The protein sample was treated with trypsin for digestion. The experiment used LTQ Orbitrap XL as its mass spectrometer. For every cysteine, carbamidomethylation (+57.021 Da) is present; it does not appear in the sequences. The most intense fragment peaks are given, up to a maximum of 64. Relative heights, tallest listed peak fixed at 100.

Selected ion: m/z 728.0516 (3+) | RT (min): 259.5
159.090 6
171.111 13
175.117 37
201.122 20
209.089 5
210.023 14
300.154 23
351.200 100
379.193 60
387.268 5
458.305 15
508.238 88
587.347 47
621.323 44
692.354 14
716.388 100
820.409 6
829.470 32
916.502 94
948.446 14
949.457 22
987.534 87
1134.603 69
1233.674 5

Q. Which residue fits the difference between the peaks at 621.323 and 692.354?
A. It works out to 71.031, which fits alanine (A) (residue mass 71.037).

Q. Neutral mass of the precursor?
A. 2181.133 Da, where the mass equals 3 times (m/z − 1.00728).

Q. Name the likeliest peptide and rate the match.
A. (-17.03)-QPGLELAGAEVFASLEEALVR - almost certain, 99%

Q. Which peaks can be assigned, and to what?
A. 171.111 GL internal | 175.117 y1 | 201.122 SL internal | 209.089 b2 | 300.154 GLE internal | 351.200 a4 | 379.193 b4 | 387.268 y3 | 458.305 y4 | 508.238 b5 | 587.347 y5 | 621.323 b6 | 692.354 b7 | 716.388 y6 | 820.409 b9 | 829.470 y7 | 916.502 y8 | 949.457 b10 | 987.534 y9 | 1134.603 y10 | 1233.674 y11

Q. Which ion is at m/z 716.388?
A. What appears at m/z 716.388 is y6, namely the last 6 residues (EEALVR), charge 1+.

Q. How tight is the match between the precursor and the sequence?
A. That is an error of +0.6 ppm, since the calculated m/z is 728.0512.

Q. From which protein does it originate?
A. Dihydrofolate reductase (folA, Q88CP8), residues 70 to 90.

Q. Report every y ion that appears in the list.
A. y1, y3, y4, y5, y6, y7, y8, y9, y10 and y11.